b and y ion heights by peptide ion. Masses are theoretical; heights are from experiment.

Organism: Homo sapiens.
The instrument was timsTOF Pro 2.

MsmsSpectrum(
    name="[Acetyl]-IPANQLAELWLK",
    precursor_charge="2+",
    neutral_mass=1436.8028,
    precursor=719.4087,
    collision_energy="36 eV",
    mass=[260.197,446.276,559.360,679.377,688.403,759.440,872.524,1000.583,1114.625,1185.663,1282.715],
    h=[569,120,500,210,619,999,410,370,210,380,110],
    annotation=["y2+","y3+","y4+","b6+","y5+","y6+","y7+","y8+","y9+","y10+","y11+"]
)

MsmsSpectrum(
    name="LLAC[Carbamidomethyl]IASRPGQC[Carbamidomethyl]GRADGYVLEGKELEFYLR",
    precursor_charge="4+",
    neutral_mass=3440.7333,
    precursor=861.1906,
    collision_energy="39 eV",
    mass=[451.266,458.243,520.289,549.303,571.327,577.814,598.335,642.335,698.877,727.377,840.461,858.454,951.486,969.504,973.970,1023.504,1080.046,1097.599,1144.567,1154.620,1173.078],
    h=[259,141,564,259,141,588,306,576,494,353,129,306,306,999,306,552,705,118,118,118,341],
    annotation=["y3+","b4+","b10++","y8++","b5+","y9++","y4+","y10++","y11++","y5+","y6+","y14++","y16++","y7+","b18++","b19++","b20++","y8+","b21++","y9+","b22++"]
)

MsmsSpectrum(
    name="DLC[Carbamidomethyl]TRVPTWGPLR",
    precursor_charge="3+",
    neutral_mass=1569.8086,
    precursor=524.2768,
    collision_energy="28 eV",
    mass=[323.652,385.256,442.277,472.237,541.317,591.841,628.357,646.298,671.856,728.398,729.404,745.366,826.457],
    h=[354,49,306,116,213,519,417,121,999,271,121,291,257],
    annotation=["b5++","y3+","y4+","b8++","y9++","y10++","y5+","b5+","y11++","y12++","y6+","b6+","y7+"]
)

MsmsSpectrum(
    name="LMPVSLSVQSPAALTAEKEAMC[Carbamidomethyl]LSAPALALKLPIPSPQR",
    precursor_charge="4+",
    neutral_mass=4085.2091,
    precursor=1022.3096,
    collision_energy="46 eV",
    mass=[454.272,641.369,750.967,794.452,1035.631,1042.560,1132.119,1210.650,1566.856],
    h=[999,759,819,200,519,579,719,919,679],
    annotation=["y8++","b6+","y14++","y7+","y9+","b10+","y21++","b12+","b16+"]
)

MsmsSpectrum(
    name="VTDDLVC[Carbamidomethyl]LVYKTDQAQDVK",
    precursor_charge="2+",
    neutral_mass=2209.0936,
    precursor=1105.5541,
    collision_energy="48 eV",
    mass=[431.177,489.267,544.261,688.362,904.437,916.444,1015.513,1032.532,1195.595,1294.664,1522.746,1567.778],
    h=[636,363,999,454,636,182,200,836,218,436,182,472],
    annotation=["b4+","y4+","b5+","y6+","y8+","b8+","b9+","y9+","y10+","y11+","b13+","y13+"]
)

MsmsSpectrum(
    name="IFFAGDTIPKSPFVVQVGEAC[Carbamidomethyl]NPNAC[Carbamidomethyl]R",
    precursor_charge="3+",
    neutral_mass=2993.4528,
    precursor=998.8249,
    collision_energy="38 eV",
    mass=[406.187,408.228,446.182,479.265,520.230,536.287,574.732,617.282,624.266,637.843,651.314,688.296,711.377,731.325,737.830,752.361,760.911,810.445,865.445,874.475,891.356,924.009,952.519,962.393,1017.041,1052.559,1065.515,1090.593,1091.436,1132.575,1148.457,1172.580,1177.625,1189.596,1247.526,1258.605,1294.123,1330.662,1367.657,1375.584,1410.678,1421.746,1474.653,1520.815,1619.883],
    h=[538,417,659,472,274,274,121,801,252,263,527,648,263,373,143,362,867,220,659,823,362,252,483,702,692,285,593,362,999,472,680,263,263,483,252,110,274,252,439,252,132,362,121,450,263],
    annotation=["y3+","b3+","y7++","b4+","y4+","b5+","y10++","y5+","y11++","b12++","b6+","y12++","b13++","y6+","y13++","b7+","b14++","b15++","b8+","b16++","y7+","b17++","b18++","y8+","b19++","b20++","y19++","b10+","y9+","b21++","y10+","y21++","b11+","b22++","y11+","y23++","y24++","b25++","y25++","y12+","b26++","b13+","y13+","b14+","b15+"]
)

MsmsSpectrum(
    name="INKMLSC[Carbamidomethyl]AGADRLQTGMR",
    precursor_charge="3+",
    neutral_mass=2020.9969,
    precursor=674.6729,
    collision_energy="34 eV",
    mass=[356.229,431.240,464.229,487.270,488.753,524.272,552.783,588.301,592.287,600.354,668.316,687.386,705.371,711.832,768.375,830.419,833.895,861.472,897.942,954.964],
    h=[212,618,322,449,669,517,271,474,102,195,186,110,102,517,999,483,474,483,423,923],
    annotation=["b3+","y7++","y4+","b4+","y8++","y9++","y10++","y11++","y5+","b5+","y12++","b6+","y6+","y13++","y14++","b15++","y15++","y7+","y16++","y17++"]
)

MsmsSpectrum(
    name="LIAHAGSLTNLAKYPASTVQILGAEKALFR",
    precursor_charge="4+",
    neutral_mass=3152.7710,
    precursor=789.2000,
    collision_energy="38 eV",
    mass=[382.227,417.745,432.751,435.271,446.256,489.772,502.798,506.309,546.314,623.369,634.404,650.362,723.427,727.412,763.446,834.483,850.988,864.494,891.505,932.520,978.537,1004.589,1019.060,1032.086,1091.621,1117.673,1162.658,1245.731,1260.695,1344.800,1428.790],
    h=[610,765,130,571,869,921,791,584,636,363,130,143,272,558,130,791,324,143,143,480,143,700,337,999,130,143,441,272,311,285,584],
    annotation=["y6++","y7++","b9++","y3+","y8++","b10++","y9++","y4+","b11++","y11++","y5+","b7+","y13++","b14++","y6+","y7+","y16++","b9+","y8+","y17++","b10+","y9+","b20++","y19++","b11+","y10+","b12+","y11+","b25++","y12+","y27++"]
)

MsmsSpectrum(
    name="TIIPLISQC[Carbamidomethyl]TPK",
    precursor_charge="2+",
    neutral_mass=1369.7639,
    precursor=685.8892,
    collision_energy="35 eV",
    mass=[215.139,244.166,328.223,345.213,425.276,505.244,538.360,633.302,720.334,833.419,946.503,1026.565,1043.555,1156.639],
    h=[303,100,124,63,161,86,107,102,261,244,156,46,999,138],
    annotation=["b2+","y2+","b3+","y3+","b4+","y4+","b5+","y5+","y6+","y7+","y8+","b9+","y9+","y10+"]
)

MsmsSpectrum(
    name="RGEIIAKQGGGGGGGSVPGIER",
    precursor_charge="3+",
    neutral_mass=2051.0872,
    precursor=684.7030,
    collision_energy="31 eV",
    mass=[417.246,448.769,456.257,474.267,505.791,569.341,571.320,578.789,619.834,640.378,642.818,670.388,691.860,706.866,741.395,742.384,757.420,768.473,818.432,871.463,928.485,985.506,1042.528,1099.549,1156.571,1284.629],
    h=[405,999,117,189,711,945,954,504,198,378,477,99,837,360,342,387,342,603,117,333,531,198,207,225,513,261],
    annotation=["y3+","b8++","b4+","y4+","b10++","b5+","y5+","y14++","b14++","b6+","y15++","y6+","b16++","y16++","b17++","y17++","y7+","b7+","b19++","y9+","y10+","y11+","y12+","y13+","y14+","y15+"]
)

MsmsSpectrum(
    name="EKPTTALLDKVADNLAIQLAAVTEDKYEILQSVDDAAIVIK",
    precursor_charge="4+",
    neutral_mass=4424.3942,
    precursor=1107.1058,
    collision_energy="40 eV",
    mass=[260.197,359.265,472.349,515.793,579.822,614.424,636.364,691.880,729.451,805.443,840.962,844.477,897.504,943.546,1018.075,1025.041,1030.578,1053.594,1075.565,1089.112,1158.636,1160.618,1189.171,1196.136,1196.688,1252.678,1253.692,1267.726,1271.721,1316.708,1375.253,1408.768,1521.306,1522.332,1579.845,1634.390],
    h=[688,599,289,611,833,278,278,278,144,155,111,488,111,544,111,688,999,522,333,611,400,677,244,233,477,311,400,311,278,466,122,311,366,122,255,389],
    annotation=["y2+","y3+","y4+","y10++","y11++","y6+","y12++","b13++","y7+","b15++","b16++","y8+","b17++","y9+","b19++","y18++","y10+","b20++","y19++","b21++","y11+","y21++","b23++","y22++","b11+","y23++","b24++","b12+","y12+","y24++","b26++","y26++","b28++","y28++","y29++","b30++"]
)

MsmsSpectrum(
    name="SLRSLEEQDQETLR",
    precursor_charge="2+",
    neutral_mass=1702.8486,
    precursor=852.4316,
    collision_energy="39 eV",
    mass=[389.251,646.352,686.383,889.437,1018.480,1058.511,1147.523,1186.570],
    h=[362,608,999,362,304,174,391,145],
    annotation=["y3+","y5+","b6+","y7+","y8+","b9+","y9+","b10+"]
)

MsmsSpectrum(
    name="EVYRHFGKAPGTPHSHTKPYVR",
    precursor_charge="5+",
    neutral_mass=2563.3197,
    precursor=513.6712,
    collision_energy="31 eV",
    mass=[267.655,437.251,494.272,509.267,534.303,544.785,611.328,662.398,685.342,763.446,789.402,900.505,987.537],
    h=[398,102,204,795,724,377,999,204,316,438,377,387,122],
    annotation=["y4++","y3+","y8++","b8++","y4+","b9++","y10++","y5+","b5+","y6+","b14++","y7+","y8+"]
)